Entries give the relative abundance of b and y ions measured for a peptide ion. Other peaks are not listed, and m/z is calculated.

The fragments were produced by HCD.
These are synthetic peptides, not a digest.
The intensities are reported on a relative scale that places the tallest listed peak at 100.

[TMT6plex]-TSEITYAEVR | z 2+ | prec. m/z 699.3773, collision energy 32
BEGIN PEAKS
(175.119;51.0) "y1"
(274.187;100.0) "y2"
(331.218;16.0) "b1"
(403.230;2.0) "y3"
(418.250;8.0) "b2"
(474.267;4.0) "y4"
(547.292;29.0) "b3"
(637.330;5.0) "y5"
(660.377;23.0) "b4"
(738.378;11.0) "y6"
(761.424;35.0) "b5"
(851.462;18.0) "y7"
(924.488;22.0) "b6"
(980.505;8.0) "y8"
(995.525;30.0) "b7"
(1067.537;26.0) "y9"
(1124.567;59.0) "b8"
(1223.636;14.0) "b9"
END PEAKS

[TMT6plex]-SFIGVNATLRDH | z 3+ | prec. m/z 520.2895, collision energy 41
BEGIN PEAKS
(156.077;100.0) "y1"
(270.648;2.0) "y4^2"
(271.104;6.0) "y2"
(317.202;30.0) "b1"
(321.172;4.0) "y5^2"
(356.690;3.0) "y6^2"
(427.205;4.0) "y3"
(464.271;66.0) "b2"
(540.289;12.0) "y4"
(577.355;35.0) "b3"
(634.376;96.0) "b4"
(641.337;19.0) "y5"
(712.374;12.0) "y6"
(733.445;12.0) "b5"
(826.417;16.0) "y7"
(847.488;5.0) "b6"
(982.506;2.0) "y9"
END PEAKS

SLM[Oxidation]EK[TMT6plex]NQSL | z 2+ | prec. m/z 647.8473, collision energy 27
BEGIN PEAKS
(132.102;3.0) "y1"
(201.123;12.0) "b2"
(219.134;10.0) "y2"
(347.193;13.0) "y3"
(348.159;12.0) "b3"
(417.733;14.0) "b5^2"
(461.235;11.0) "y4"
(474.755;20.0) "b6^2"
(477.201;6.0) "b4"
(538.784;100.0) "b7^2"
(547.789;77.0) "y7^2"
(582.300;64.0) "b8^2"
(818.493;20.0) "y5"
(834.459;46.0) "b5"
(947.536;31.0) "y6"
(948.502;32.0) "b6"
(1076.561;6.0) "b7"
(1094.571;10.0) "y7"
END PEAKS